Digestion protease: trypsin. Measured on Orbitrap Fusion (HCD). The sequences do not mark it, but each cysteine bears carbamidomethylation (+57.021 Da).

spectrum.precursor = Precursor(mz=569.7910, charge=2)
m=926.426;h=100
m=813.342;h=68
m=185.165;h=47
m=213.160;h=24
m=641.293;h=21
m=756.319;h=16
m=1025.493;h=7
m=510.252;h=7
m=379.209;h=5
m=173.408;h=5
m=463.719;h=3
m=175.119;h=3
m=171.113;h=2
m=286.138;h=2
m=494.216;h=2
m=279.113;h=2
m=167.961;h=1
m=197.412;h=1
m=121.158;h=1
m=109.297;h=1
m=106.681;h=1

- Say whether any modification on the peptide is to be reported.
  No.

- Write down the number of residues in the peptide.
  A total of 10 residues.

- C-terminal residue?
  Arginine, i.e. R.

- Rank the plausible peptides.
    LVIGDMMFGR - almost certain

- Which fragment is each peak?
  - 171.11: int IG
- 175.12: y1
- 185.17: a2
- 213.16: b2
- 286.14: int IGD
- 379.21: y3
- 463.72: y8++
- 510.25: y4
- 641.29: y5
- 756.32: y6
- 813.34: y7
- 926.43: y8
- 1025.49: y9

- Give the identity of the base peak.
  m/z 926.426 is due to y8, that is, the last 8 residues (IGDMMFGR), charge 1+.

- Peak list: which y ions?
  y1, y3, y4, y5, y6, y7, y8 and y9.

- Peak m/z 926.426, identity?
  Ion y8 is the peak at m/z 926.426: the last 8 residues (IGDMMFGR), charge 1+.